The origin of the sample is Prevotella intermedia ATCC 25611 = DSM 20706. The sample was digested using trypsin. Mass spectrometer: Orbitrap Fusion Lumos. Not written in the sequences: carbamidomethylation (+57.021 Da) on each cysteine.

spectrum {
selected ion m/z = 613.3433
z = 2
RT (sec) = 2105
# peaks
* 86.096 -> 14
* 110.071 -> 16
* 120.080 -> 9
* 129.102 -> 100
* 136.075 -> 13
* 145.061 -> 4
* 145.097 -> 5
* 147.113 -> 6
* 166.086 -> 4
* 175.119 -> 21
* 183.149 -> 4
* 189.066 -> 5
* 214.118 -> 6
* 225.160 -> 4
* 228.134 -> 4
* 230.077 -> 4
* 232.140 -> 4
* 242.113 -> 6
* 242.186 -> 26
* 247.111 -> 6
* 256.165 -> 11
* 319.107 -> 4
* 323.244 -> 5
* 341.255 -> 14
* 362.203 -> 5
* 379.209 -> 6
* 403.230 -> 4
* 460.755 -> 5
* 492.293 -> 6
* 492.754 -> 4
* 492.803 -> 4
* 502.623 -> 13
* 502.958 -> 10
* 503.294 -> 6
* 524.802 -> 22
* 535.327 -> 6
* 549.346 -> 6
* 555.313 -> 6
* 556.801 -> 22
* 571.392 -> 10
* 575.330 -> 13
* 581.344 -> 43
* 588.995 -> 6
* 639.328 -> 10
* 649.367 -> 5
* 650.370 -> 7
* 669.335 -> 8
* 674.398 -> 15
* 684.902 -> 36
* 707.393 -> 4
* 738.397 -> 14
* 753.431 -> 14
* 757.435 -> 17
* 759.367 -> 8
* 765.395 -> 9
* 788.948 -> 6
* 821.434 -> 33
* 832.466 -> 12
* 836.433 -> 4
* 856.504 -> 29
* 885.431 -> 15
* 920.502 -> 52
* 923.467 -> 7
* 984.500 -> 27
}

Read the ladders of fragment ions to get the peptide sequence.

Precursor (2+) at m/z 613.3433: neutral mass 1224.672 Da.

The y-ion series, read from the C-terminus, with a start of 19.018 (water plus a proton):
y1 175.119: +156.101 = R
y2 232.140: +57.021 = G
y3 379.209: +147.069 = F
y4 492.293: +113.084 = L/I
y5 639.328: +147.035 = M(+15.99)
y6 738.397: +99.069 = V
y7 885.431: +147.034 = M(+15.99)
y8 984.500: +99.069 = V
Mass difference, last y ion to MH+: 241.18 = a gap, perhaps K + L/I

Take a proton (1.007) as the start and read the b series from the N-terminus:
b2 242.186: +241.179 = a gap, perhaps K + L/I
b3 341.255: +99.069 = V

Result: {241.179}VM[Oxidation]VM[Oxidation]LFGR, incomplete where a mass is shown. L = Leu or Ile.

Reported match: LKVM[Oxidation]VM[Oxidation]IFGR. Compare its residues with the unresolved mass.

Gap 241.179 -> LK (241.179)
Peptide mass: 1224.672 Da (calculated).

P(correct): 0.99
Ions assigned:
86.10,imm L/I
120.08,imm F
175.12,y1
225.16,b2-NH3
232.14,y2
242.19,b2
323.24,b3-H2O
341.26,b3
379.21,y3
460.76,y8-CH4SO^2+
492.29,y4
492.75,y8^2+
524.80,y9-CH4SO^2+
556.80,y9^2+
575.33,y5-CH4SO
581.34,parent-CH4SO^2+
639.33,y5
674.40,y6-CH4SO
738.40,y6
821.43,y7-CH4SO
885.43,y7
920.50,y8-CH4SO
984.50,y8